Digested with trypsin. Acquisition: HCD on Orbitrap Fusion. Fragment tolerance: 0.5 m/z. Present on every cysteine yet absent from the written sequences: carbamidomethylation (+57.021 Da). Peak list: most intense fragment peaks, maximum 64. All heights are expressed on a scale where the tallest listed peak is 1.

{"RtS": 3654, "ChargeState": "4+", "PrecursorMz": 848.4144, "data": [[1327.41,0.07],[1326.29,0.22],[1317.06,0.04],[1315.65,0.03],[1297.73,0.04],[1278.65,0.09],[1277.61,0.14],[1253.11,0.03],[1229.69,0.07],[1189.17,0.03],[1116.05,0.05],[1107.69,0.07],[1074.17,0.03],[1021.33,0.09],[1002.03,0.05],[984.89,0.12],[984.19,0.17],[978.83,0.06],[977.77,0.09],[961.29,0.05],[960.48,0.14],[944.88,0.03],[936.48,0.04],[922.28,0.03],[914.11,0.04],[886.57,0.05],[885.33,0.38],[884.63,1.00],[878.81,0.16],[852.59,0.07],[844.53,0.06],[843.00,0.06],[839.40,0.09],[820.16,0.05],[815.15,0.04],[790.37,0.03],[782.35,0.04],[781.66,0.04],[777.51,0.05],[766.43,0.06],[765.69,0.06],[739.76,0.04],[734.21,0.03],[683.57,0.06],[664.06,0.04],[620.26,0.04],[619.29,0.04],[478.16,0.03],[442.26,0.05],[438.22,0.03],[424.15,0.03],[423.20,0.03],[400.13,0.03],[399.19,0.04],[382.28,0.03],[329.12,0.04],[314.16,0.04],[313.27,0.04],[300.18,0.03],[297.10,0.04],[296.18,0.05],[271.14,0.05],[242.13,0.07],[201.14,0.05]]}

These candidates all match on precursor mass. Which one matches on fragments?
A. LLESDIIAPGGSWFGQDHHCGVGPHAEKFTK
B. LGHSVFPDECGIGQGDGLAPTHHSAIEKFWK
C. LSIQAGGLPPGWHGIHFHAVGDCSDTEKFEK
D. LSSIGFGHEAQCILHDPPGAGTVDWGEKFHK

LSIQAGGLPPGWHGIHFHAVGDCSDTEKFEK, candidate C. Count of matched b and y ions: 6 for A, 5 for B, 16 for C and 8 for D.

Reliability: near certain, 99%
Labelled peaks: b2 201.14, b3-18 296.18, y3 423.20, b4 442.26, y23-18^3+ or y23-17^3+ 878.81, y15^2+ or b17^2+ 885.33, y26^3+ 960.48, y27^3+ or b28-18^3+ 984.19, y19^2+ 1107.69, y22^2+ 1277.61, y11 1315.65, y23^2+ 1326.29